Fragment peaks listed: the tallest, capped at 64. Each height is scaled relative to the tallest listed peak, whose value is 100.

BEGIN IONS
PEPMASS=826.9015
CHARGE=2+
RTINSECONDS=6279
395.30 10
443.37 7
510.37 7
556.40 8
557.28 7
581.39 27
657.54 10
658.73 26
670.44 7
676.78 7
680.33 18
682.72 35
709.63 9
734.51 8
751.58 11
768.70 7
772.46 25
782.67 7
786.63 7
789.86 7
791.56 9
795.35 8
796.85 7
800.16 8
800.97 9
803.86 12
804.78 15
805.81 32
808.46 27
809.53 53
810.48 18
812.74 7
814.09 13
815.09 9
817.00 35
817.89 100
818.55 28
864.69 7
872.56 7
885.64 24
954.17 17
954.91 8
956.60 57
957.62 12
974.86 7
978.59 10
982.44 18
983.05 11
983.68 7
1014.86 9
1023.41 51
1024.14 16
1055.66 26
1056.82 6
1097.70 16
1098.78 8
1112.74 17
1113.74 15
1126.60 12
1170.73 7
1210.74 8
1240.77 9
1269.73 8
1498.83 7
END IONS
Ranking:
1. QGLNNAVALDFD(cam)YR (confidence 60%)
2. QGLNNAVALD(cam)FDYR (confidence 5%)
Fragment assignments (top candidate): 395.30 b4-H2O | 581.39 b6-NH3 | 657.54 y4 | 734.51 y12^2 | 751.58 b8-NH3 | 768.70 b8 | 772.46 y5 | 817.89 precursor-H2O^2 | 864.69 b9-NH3 | 885.64 y6 | 956.60 y7 | 957.62 y7 iso1 | 978.59 b10-H2O | 1055.66 y8 | 1056.82 y8 iso1 | 1126.60 y9 | 1240.77 y10

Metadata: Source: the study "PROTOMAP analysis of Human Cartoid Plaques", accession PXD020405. Biological source: Homo sapiens. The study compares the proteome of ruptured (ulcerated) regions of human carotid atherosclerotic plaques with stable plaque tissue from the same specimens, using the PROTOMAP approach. Sample details: material: carotid atherosclerotic plaque tissue; clinical group: carotid atherosclerosis; method: SDS-PAGE in-gel tryptic digest, label-free LC-MS/MS; fraction: gel band 1. Digestion enzyme: trypsin. These are CID spectra. Expect fragment mass errors of up to 0.5 m/z.